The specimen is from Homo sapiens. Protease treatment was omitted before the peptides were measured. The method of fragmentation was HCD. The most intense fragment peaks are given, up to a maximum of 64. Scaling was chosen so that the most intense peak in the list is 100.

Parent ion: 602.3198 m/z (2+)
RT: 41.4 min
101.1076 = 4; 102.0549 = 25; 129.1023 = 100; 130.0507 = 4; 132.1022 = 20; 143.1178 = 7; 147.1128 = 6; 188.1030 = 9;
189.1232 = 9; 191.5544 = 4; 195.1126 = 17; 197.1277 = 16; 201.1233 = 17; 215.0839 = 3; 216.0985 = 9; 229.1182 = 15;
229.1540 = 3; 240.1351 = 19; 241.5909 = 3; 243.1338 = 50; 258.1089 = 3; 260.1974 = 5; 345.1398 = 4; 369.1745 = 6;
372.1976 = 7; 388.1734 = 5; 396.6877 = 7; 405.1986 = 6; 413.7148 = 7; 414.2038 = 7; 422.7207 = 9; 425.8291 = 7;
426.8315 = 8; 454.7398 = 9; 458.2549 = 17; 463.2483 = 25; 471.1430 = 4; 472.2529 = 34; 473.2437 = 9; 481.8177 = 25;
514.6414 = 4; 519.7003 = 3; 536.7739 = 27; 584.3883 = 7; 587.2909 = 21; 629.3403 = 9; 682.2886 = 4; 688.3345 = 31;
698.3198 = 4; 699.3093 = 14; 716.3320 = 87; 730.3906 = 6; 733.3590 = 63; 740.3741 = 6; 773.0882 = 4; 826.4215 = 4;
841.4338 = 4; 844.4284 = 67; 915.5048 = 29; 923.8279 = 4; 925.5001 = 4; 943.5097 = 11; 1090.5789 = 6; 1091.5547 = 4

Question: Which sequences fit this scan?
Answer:
1. NTRTNEKVEL (0.99)

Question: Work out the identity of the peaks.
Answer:
| m/z | ion |
|---|---|
| 132.10 | y1 |
| 216.10 | b2 |
| 372.20 | b3 |
| 473.24 | b4 |
| 587.29 | b5 |
| 716.33 | b6 |
| 844.43 | b7 |
| 422.72 | b7++ |
| 472.25 | b8++ |
| 536.77 | b9++ |
| 243.13 | y2-H2O |
| 698.32 | b6-H2O |
| 699.31 | b6-NH3 |
| 826.42 | b7-H2O |
| 413.71 | b7-H2O++ |
| 414.20 | b7-NH3++ |
| 463.25 | b8-H2O++ |
| 188.10 | a2 |
| 688.33 | a6 |
| 201.12 | internal VE-CO |
| 229.12 | internal VE |
| 345.14 | internal TNE |
| 101.11 | imm(K) |
| 102.05 | imm(E) |

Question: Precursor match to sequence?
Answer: Against the calculated m/z of 602.3200, the error is -0.4 ppm.

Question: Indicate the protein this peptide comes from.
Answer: Vimentin (VIM, P08670), residues 98 to 107.